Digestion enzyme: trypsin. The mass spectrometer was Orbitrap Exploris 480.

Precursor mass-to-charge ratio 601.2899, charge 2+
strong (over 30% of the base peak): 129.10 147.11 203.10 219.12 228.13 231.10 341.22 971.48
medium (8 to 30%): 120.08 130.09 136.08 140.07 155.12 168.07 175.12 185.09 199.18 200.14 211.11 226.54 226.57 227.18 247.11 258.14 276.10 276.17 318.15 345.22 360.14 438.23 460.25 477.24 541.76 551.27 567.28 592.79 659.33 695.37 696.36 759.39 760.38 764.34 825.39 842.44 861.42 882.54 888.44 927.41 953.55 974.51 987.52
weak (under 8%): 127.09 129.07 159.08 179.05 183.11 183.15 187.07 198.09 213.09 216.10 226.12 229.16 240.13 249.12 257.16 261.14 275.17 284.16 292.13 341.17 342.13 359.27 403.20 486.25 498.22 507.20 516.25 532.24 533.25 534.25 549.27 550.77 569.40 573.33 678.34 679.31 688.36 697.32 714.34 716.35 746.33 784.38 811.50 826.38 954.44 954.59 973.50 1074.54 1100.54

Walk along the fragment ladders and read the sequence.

Neutral mass 1200.565 Da (precursor m/z 601.2899, 2+).

y series from the C-terminal end, starting value H2O + H+ (19.018):
y1 147.11: +128.09 = K
y2 275.17: +128.06 = Q
y3 438.23: +163.06 = Y
y4 567.28: +129.05 = E
y5 695.37: +128.09 = K
y6 842.44: +147.07 = F
y7 971.48: +129.04 = E
Last y -> MH+ (whole peptide): 230.09 = a gap consistent with E + T, or M + V

b ladder, starting at 1.007 for a proton, read from the N-terminus:
b2 231.10: +230.09 = a gap consistent with E + T, or M + V
b3 360.14: +129.04 = E
b4 507.20: +147.06 = F
b6 764.34: +257.14 = a gap consistent with E + K, or R + T
b7 927.41: +163.07 = Y
The gap from the last b ion to the whole peptide (MH+, less water) is 256.15, which corresponds to a gap consistent with K + Q

The steps fix <230.09>EFKEYQK, where a mass stands for residues that they leave open.

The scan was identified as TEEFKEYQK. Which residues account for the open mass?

TE weighs 230.090, for the gap of 230.09.
The whole peptide comes to 1200.566 Da, against 1200.565 measured.

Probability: 0.99
Peaks accounted for: 147.11: y1+ | 275.17: y2+ | 438.23: y3+ | 567.28: y4+ | 695.37: y5+ | 842.44: y6+ | 971.48: y7+ | 486.25: y7++ | 550.77: y8++ | 231.10: b2+ | 360.14: b3+ | 507.20: b4+ | 764.34: b6+ | 927.41: b7+ | 129.10: y1-H2O+ | 130.09: y1-NH3+ | 257.16: y2-H2O+ | 258.14: y2-NH3+ | 549.27: y4-H2O+ | 678.34: y5-NH3+ | 954.44: y7-NH3+ | 477.24: y7-H2O++ | 541.76: y8-H2O++ | 213.09: b2-H2O+ | 342.13: b3-H2O+ | 746.33: b6-H2O+ | 203.10: a2+ | 534.25: internal EEFK | 120.08: imm. F | 136.08: imm. Y | 551.27: y8++ iso1